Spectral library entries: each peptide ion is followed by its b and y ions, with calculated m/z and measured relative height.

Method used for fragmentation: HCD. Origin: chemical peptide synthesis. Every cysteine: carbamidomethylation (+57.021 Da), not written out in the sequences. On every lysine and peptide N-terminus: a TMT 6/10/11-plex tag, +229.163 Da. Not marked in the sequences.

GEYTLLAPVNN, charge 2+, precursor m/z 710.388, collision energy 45
<pre>
133.061(18) y1,
247.104(25) y2,
287.192(11) b1,
346.172(2) y3,
416.234(43) b2,
443.225(6) y4,
579.298(41) b3,
680.345(100) b4,
793.429(64) b5,
906.513(18) b6,
977.551(3) b7
</pre>

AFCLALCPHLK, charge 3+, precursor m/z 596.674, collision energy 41
<pre>
301.207(16) b1,
313.713(41) y3 2+,
362.239(11) y4 2+,
376.276(77) y1,
442.255(2) y5 2+,
448.276(24) b2,
489.360(92) y2,
608.306(74) b3,
626.419(35) y3,
650.331(1) b9 2+,
721.390(73) b4,
723.471(43) y4,
792.428(100) b5,
883.502(5) y5,
905.512(26) b6,
996.586(3) y6,
1065.542(7) b7
</pre>

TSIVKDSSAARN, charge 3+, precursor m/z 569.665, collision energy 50
<pre>
133.061(37) y1,
289.162(8) y2,
331.218(51) b1,
360.199(6) y3,
418.250(100) b2,
431.236(8) y4,
494.334(12) b5 2+,
518.268(7) y5,
531.334(75) b3,
551.847(45) b6 2+,
595.363(14) b7 2+,
605.300(54) y6,
630.402(41) b4,
638.879(16) b8 2+,
674.398(7) b9 2+,
709.916(3) b10 2+,
720.327(8) y7
</pre>

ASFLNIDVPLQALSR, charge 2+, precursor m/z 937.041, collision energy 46
<pre>
175.119(47) y1,
262.151(13) y2,
301.207(78) b1,
375.235(7) y3,
388.239(100) b2,
446.272(15) y4,
535.308(79) b3,
556.327(2) y10 2+,
574.331(7) y5,
648.392(40) b4,
687.415(2) y6,
762.435(51) b5,
784.468(31) y7,
875.519(7) b6,
883.536(68) y8,
990.546(50) b7,
998.563(6) y9,
1089.614(6) b8,
1111.647(3) y10,
1225.690(2) y11,
1338.774(1) y12
</pre>

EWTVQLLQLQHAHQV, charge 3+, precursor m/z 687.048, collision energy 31
<pre>
118.086(2) y1,
246.145(16) y2,
296.154(6) y5 2+,
359.213(10) b1,
383.204(24) y3,
416.725(6) y7 2+,
454.241(13) y4,
480.754(6) y8 2+,
537.296(10) y9 2+,
545.292(9) b2,
591.300(28) y5,
593.838(5) y10 2+,
646.340(65) b3,
657.867(3) y11 2+,
719.358(15) y6,
745.408(71) b4,
803.451(17) b11 2+,
832.442(35) y7,
838.970(19) b12 2+,
873.467(100) b5,
907.499(23) b13 2+,
960.501(25) y8,
986.551(51) b6,
1073.585(19) y9,
1099.635(19) b7,
1186.669(9) y10,
1227.693(6) b8,
1314.728(2) y11,
1340.778(3) b9,
1468.836(3) b10
</pre>

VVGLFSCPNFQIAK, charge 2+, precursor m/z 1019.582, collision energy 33
<pre>
329.239(100) b1,
376.276(69) y1,
428.307(63) b2,
447.313(66) y2,
485.328(45) b3,
523.813(2) y7 2+,
560.397(30) y3,
598.413(56) b4,
603.829(2) y8 2+,
688.456(20) y4,
745.481(36) b5,
832.513(19) b6,
835.524(10) y5,
855.466(1) y13 2+,
949.567(4) y6,
992.544(28) b7,
1046.620(46) y7,
1203.639(4) b9,
1206.650(10) y8,
1293.682(13) y9,
1350.708(3) b10,
1440.751(9) y10,
1478.766(4) b11,
1553.835(1) y11,
1591.850(2) b12,
1610.856(6) y12,
1662.888(1) b13,
1709.925(3) y13
</pre>

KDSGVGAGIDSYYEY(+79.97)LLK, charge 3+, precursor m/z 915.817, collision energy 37
<pre>
351.731(25) b2 2+,
376.276(97) y1,
395.247(5) b3 2+,
423.758(9) b4 2+,
473.292(11) b5 2+,
489.360(50) y2,
501.803(19) b6 2+,
537.321(27) b7 2+,
565.832(67) b8 2+,
569.293(3) y6 2+,
587.428(6) b1,
602.444(31) y3,
622.374(14) b9 2+,
679.888(100) b10 2+,
702.455(11) b2,
723.404(46) b11 2+,
789.487(4) b3,
804.935(17) b12 2+,
845.474(29) y4,
846.509(11) b4,
886.467(6) b13 2+,
945.577(8) b5,
950.988(18) b14 2+,
974.516(12) y5,
1002.598(7) b6,
1072.503(6) b15 2+,
1073.635(7) b7,
1130.657(10) b8,
1137.579(19) y6,
1243.741(2) b9,
1300.643(5) y7,
1358.768(8) b10,
1445.800(4) b11,
1502.702(6) y9
</pre>

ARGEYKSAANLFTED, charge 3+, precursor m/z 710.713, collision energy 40
<pre>
134.045(6) y1,
263.087(2) y2,
301.207(2) b1,
364.135(2) y3,
457.308(2) b2,
582.351(2) b6 2+,
625.867(3) b7 2+,
643.372(2) b4,
661.385(11) b8 2+,
696.904(14) b9 2+,
753.925(100) b10 2+,
806.436(1) b5,
810.467(14) b11 2+,
884.001(3) b12 2+
</pre>

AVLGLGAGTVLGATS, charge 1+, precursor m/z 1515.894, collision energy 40
<pre>
207.098(1) y2,
301.207(100) b1,
400.276(90) b2,
513.360(46) b3,
570.381(70) b4,
683.465(23) b5,
740.487(24) b6,
811.524(11) b7,
868.545(13) b8,
969.593(7) b9,
1068.661(1) b10
</pre>

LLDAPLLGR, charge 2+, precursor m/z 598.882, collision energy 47
<pre>
175.119(48) y1,
232.140(14) y2,
343.254(39) b1,
345.224(9) y3,
456.338(15) b2,
458.309(4) y4,
555.361(20) y5,
571.365(99) b3,
626.398(100) y6,
642.402(72) b4,
739.455(13) b5,
741.425(7) y7,
852.539(8) b6,
854.509(6) y8
</pre>

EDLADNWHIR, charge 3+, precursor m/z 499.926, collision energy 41
<pre>
175.119(31) y1,
213.135(9) y3 2+,
288.203(23) y2,
306.174(1) y4 2+,
359.213(12) b1,
425.262(39) y3,
456.228(1) y7 2+,
474.240(100) b2,
587.324(35) b3,
611.341(11) y4,
658.361(12) b4,
725.384(9) y5,
773.388(25) b5,
840.411(6) y6,
887.431(8) b6,
911.448(2) y7
</pre>